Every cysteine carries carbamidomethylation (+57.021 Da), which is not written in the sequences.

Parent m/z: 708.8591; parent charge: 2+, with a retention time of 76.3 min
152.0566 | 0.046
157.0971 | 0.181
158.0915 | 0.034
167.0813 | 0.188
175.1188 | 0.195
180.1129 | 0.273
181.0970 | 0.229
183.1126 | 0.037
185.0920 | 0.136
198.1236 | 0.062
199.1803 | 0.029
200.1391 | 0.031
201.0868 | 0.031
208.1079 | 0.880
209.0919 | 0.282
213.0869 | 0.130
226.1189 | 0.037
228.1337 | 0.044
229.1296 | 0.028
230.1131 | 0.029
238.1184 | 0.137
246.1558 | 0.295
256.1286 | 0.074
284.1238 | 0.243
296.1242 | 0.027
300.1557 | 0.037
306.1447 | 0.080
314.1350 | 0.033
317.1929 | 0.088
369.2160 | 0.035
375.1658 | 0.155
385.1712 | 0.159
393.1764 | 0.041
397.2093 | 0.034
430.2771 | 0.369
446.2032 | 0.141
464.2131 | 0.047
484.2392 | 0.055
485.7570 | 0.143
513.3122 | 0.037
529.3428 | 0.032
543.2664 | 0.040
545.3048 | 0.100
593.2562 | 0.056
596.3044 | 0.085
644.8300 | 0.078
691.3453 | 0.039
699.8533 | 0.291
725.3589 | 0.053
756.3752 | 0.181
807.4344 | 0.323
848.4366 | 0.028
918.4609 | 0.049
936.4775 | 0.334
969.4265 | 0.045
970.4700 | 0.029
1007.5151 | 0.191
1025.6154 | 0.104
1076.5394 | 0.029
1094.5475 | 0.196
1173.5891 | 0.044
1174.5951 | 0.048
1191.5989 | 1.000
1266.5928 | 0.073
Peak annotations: 175.12 [y1], 246.16 [y2], 317.19 [y3], 430.28 [y4], 545.30 [y5], 807.43 [y7], 936.48 [y8], 1007.52 [y9], 1094.55 [y10], 1191.60 [y11], 596.30 [y11++], 644.83 [y12++], 226.12 [b2], 158.09 [y1-NH3], 229.13 [y2-NH3], 918.46 [y8-H2O], 1076.54 [y10-H2O], 1173.59 [y11-H2O], 208.11 [b2-H2O], 209.09 [b2-NH3], 306.14 [b3-NH3], 393.18 [b4-NH3], 464.21 [b5-NH3], 593.26 [b6-NH3], 691.35 [b7-H2O], 969.43 [b9-H2O], 198.12 [a2], 699.85 [precursor-H2O++], 157.10 [int. PS-CO], 167.08 [int. PS-H2O], 185.09 [int. PS], 201.09 [int. AE], 238.12 [int. PSA-H2O], 256.13 [int. PSA], 300.16 [int. AEV], 385.17 [int. PSAE], 484.24 [int. PSAEV], 1174.60 [y11-H2O isotope]
Top hit: QPPSAEVYDLAAR - confident
Modified residues: none | Molecular formula: C62H97N17O21 | Theoretical neutral mass: 1415.7045 Da | Precursor mass error: -0.6 ppm | Matched intensity: 74% | Backbone bonds with an ion: 11 of 12 | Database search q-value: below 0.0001 | Order not fixed by the main ion series: V7-Y8

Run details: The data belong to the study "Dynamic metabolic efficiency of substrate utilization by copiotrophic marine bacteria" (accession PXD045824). The study covers Alteromonas macleodii and Ruegeria pomeroyi DSS-3. Recorded for this sample: strain: DSS-3; material: cells; medium: glucose + acetate. Digestion: trypsin. The experiment used Orbitrap Fusion as its mass spectrometer.